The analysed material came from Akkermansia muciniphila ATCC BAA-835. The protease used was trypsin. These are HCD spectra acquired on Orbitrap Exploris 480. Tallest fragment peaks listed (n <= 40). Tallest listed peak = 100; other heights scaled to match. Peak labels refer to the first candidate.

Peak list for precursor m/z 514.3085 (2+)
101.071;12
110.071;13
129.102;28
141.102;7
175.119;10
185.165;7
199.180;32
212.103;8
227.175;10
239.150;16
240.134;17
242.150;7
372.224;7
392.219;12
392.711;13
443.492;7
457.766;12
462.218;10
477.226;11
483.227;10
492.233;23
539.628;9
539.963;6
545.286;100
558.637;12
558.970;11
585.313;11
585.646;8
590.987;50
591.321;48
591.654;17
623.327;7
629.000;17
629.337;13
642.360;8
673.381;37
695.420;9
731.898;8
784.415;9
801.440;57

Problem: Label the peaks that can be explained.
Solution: 175.119 is y1+; 545.286 is y5+; 673.381 is y6+; 801.440 is y7+; 457.766 is y8++; 227.175 is b2+; 784.415 is y7-NH3+; 392.711 is y7-NH3++; 199.180 is a2+; 101.071 is Imm-Q

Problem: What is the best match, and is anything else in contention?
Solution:
- IIQKPVACR | firm

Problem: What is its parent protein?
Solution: ABC transporter related (Amuc_0996, B2UQT9), residues 291 to 299.

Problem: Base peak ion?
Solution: m/z 545.286 is identified as y5+, representing the last 5 residues (PVACR), charge 1+.

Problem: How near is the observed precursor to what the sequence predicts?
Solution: Compared with the calculated m/z (514.3077), the error amounts to +1.6 ppm.

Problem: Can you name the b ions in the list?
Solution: b2.